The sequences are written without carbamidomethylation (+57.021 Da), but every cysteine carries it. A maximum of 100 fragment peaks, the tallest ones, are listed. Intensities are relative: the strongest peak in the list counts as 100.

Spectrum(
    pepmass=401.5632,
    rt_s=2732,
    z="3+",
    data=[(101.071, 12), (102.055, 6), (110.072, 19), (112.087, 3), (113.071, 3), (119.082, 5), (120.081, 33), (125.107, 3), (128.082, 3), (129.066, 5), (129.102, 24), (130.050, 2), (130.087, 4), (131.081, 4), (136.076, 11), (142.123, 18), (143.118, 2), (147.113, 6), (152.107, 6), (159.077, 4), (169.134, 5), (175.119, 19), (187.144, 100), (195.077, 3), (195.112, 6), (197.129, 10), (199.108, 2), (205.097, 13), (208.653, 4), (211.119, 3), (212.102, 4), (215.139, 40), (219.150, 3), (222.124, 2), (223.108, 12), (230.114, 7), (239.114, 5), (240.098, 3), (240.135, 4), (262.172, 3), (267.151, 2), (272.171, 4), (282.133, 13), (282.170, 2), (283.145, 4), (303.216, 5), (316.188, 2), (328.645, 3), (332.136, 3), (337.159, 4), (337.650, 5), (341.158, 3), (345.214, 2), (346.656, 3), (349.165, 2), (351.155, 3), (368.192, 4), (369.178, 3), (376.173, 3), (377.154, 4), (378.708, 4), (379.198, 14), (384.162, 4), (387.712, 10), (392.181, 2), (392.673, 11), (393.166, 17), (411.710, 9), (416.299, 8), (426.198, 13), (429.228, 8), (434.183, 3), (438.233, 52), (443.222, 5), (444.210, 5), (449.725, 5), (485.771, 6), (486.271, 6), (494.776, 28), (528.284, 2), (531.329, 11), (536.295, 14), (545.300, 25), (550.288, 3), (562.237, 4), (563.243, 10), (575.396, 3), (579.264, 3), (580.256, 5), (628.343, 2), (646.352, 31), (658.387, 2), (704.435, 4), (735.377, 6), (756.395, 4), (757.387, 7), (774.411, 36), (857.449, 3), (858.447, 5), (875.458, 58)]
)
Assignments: 101.071 -> Q immonium | 112.087 -> R-NH3 immonium | 175.119 -> y1 | 187.144 -> a2 | 197.129 -> b2-H2O | 208.653 -> y3 2+ | 212.102 -> internal-TQ-H2O | 215.139 -> b2 | 230.114 -> internal-TQ | 303.216 -> y2 | 316.188 -> internal-TLT | 378.708 -> y6-H2O 2+ | 379.198 -> y6-NH3 2+ | 387.712 -> y6 2+ | 416.299 -> y3 | 429.228 -> y7-H2O 2+ | 438.233 -> y7 2+ | 485.771 -> y8-H2O 2+ | 486.271 -> y8-H2O 2+ isotope | 494.776 -> y8 2+ | 531.329 -> y4 | 536.295 -> y9-H2O 2+ | 545.300 -> y9 2+ | 628.343 -> y5-H2O | 646.352 -> y5 | 756.395 -> y6-H2O | 757.387 -> y6-NH3 | 774.411 -> y6 | 857.449 -> y7-H2O | 875.458 -> y7
Match: ITLTQDDLKR
Assignment confidence: confident, 99%
Runners-up: -
PTMs: none | Theoretical neutral mass: 1201.6667 Da | Mass error: +0.9 ppm | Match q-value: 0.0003 | Measured neutral mass: 1201.668 Da | Cleavage: one end was not made by the enzyme

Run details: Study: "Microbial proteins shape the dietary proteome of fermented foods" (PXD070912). Experimental condition: material: tempeh; extract: SDS lysate, S-Trap tryptic peptides. For digestion, trypsin was used. Instrument and fragmentation method: Orbitrap Exploris 480, HCD.